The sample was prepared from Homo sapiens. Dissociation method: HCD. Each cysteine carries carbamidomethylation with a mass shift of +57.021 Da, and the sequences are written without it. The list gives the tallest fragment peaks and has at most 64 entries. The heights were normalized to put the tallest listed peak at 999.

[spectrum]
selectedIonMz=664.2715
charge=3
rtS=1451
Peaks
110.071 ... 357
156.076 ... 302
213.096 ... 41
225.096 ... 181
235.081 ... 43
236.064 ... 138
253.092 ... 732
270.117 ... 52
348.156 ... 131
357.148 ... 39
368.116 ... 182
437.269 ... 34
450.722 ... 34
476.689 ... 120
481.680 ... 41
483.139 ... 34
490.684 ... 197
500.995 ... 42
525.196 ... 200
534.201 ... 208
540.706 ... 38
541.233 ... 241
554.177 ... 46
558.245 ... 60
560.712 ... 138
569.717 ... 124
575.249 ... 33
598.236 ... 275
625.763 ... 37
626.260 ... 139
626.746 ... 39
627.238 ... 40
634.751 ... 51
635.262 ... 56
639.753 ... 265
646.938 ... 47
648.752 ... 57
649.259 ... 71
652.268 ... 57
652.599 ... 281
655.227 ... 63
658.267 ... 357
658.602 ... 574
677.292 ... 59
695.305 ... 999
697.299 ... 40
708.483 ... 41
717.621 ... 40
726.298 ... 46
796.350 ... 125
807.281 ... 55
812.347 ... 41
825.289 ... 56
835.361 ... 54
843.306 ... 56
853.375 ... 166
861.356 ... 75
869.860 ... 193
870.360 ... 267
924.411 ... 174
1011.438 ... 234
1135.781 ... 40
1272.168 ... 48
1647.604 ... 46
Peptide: DHDDATSTHSAGTPGPSSGGH 0.99
Modifications: none; Elemental formula: C78H115N27O35; Precursor mass error: -6.1 ppm; Share of listed intensity explained: 82%; Bonds covered: 16 of 20; Source protein: Homeobox protein Meis2 (MEIS2, O14770); Order not fixed by the main ion series: D1-H2, S7-T8, P14-G15, P16-S17
Assigned peaks: {"y8": 695.31, "b2": 253.09, "parent-NH3^3": 658.60, "imm. H": 110.07, "parent-H2O^3": 658.27, "y1": 156.08, "b12^2": 598.24, "y19^2+i": 870.36, "b13-H2O^2": 639.75, "y6": 541.23, "y12": 1011.44, "b10^2": 534.20, "b10-H2O^2": 525.20, "b9^2": 490.68, "y19^2": 869.86, "b3": 368.12, "a2": 225.10, "y11": 924.41, "y10": 853.38, "b11-H2O^2": 560.71, "y8^2": 348.16, "y9": 796.35, "b11^2": 569.72, "b18^2": 861.36, "b13^2+i": 649.26, "b6": 655.23, "y8-H2O": 677.29, "b13^2": 648.75, "b8-H2O": 825.29, "b8": 843.31, "y10-H2O": 835.36, "y3": 270.12, "b5": 554.18, "b2-H2O": 235.08, "y2": 213.10, "b9-H2O^2": 481.68, "y18^2": 812.35, "y4": 357.15, "b4": 483.14}